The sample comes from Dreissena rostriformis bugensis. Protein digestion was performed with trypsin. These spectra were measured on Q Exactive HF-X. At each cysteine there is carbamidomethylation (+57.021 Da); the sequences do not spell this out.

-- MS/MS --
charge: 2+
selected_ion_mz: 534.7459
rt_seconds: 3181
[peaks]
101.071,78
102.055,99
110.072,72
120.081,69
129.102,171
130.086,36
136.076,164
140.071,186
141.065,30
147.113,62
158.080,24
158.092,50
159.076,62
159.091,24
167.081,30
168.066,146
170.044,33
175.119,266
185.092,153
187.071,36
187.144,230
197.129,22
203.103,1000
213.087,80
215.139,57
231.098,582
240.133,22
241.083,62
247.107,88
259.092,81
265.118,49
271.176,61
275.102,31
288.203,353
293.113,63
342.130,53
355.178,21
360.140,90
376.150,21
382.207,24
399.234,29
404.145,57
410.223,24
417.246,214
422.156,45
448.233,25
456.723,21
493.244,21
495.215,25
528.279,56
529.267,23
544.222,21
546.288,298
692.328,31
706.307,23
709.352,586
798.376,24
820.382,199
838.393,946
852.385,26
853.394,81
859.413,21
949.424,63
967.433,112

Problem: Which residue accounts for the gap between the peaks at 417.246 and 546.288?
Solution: A difference of 129.042 is observed; it matches glutamate (E), residue mass 129.043.

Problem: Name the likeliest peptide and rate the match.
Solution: TEEYEELR
Confidence: very strong, 99%

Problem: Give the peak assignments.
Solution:
203.103,a_2
838.393,y_6
709.352,y_5
231.098,b_2
288.203,y_2
546.288,y_4
175.119,y_1
417.246,y_3
820.382,y_6-H2O
136.076,imm(Y)
967.433,y_7
102.055,imm(E)
360.140,b_3
259.092,int(EE)
213.087,b_2-H2O
293.113,int(EY)
949.424,y_7-H2O
241.083,int(EE-H2O)
271.176,y_2-NH3
404.145,int(EEY-H2O)
528.279,y_4-H2O
342.130,b_3-H2O
158.092,y_1-NH3
265.118,int(EY-CO)
422.156,int(EEY)
275.102,int(EY-H2O)
692.328,y_5-NH3
399.234,y_3-H2O
529.267,y_4-NH3
355.178,y_5++

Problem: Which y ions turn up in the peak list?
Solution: y1, y2, y3, y4, y5, y6 and y7.

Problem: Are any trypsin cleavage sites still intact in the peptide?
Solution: Missed sites: 0.